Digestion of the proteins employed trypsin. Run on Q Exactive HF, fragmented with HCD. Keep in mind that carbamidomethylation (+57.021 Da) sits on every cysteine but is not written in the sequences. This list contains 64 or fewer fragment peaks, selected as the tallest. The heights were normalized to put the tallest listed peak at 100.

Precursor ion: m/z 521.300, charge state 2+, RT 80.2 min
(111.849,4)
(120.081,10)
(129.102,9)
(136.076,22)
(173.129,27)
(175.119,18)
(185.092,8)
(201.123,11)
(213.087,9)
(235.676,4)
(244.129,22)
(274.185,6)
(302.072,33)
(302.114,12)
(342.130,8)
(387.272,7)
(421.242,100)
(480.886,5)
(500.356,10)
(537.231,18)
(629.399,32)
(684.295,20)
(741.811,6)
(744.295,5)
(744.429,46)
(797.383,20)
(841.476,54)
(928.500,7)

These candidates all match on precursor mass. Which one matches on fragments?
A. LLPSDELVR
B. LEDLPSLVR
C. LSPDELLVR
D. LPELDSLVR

Select C (LSPDELLVR). Match counts for b and y ions: 4 for A, 4 for B, 10 for C and 4 for D.

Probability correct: 99%
What each peak is: y7^2 = 421.24; y7 = 841.48; y6 = 744.43; y5 = 629.40; a2 = 173.13; y1 = 175.12; b2 = 201.12; y4 = 500.36; internal PD = 213.09; internal SP = 185.09; internal PDE = 342.13; y3 = 387.27; y8 = 928.50; y2 = 274.19